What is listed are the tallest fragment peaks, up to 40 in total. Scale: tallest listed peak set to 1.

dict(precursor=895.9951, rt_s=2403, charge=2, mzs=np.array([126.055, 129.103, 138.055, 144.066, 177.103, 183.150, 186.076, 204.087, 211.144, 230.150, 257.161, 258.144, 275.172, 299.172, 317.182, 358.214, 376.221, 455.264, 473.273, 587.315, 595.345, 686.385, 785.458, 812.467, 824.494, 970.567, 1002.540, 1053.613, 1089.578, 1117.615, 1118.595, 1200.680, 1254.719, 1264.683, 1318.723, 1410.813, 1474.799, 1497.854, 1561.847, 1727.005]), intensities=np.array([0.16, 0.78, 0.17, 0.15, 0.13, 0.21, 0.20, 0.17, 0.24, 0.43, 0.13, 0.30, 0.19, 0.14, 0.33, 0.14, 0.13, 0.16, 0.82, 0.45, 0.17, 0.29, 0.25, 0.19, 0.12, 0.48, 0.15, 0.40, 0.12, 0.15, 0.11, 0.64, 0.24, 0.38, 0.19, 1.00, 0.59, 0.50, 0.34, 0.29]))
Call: TKSPLFM(ox)GKVVNPTQK - 99%
Modifications: oxidation on M7
Share of listed intensity explained: 82%
Bond coverage: 11 of 15
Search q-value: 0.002
Protein: Alpha-1-antitrypsin (SERPINA1, P01009)
Observed mass: 1789.976 Da
Fragment matches:
129.103,y1-H2O
183.150,PL-CO internal
211.144,PL internal
230.150,b2
257.161,y2-H2O
258.144,y2-NH3
275.172,y2
299.172,b3-H2O
317.182,b3
358.214,y3-H2O
376.221,y3
455.264,y4-H2O
473.273,y4
587.315,y5
686.385,y6
785.458,y7
970.567,y9
1053.613,y10-CH4SO
1117.615,y10
1200.680,y11-CH4SO
1254.719,b12-CH4SO
1264.683,y11
1318.723,b12
1410.813,y13-CH4SO
1474.799,y13
1497.854,y14-CH4SO
1561.847,y14

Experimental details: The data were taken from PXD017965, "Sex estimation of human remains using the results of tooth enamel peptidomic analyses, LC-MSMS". The sample was prepared from Homo sapiens. Conditions of this sample: material: tooth enamel (archaeological remains). The peptides went into the measurement without being digested by a protease. These spectra were measured on Q Exactive.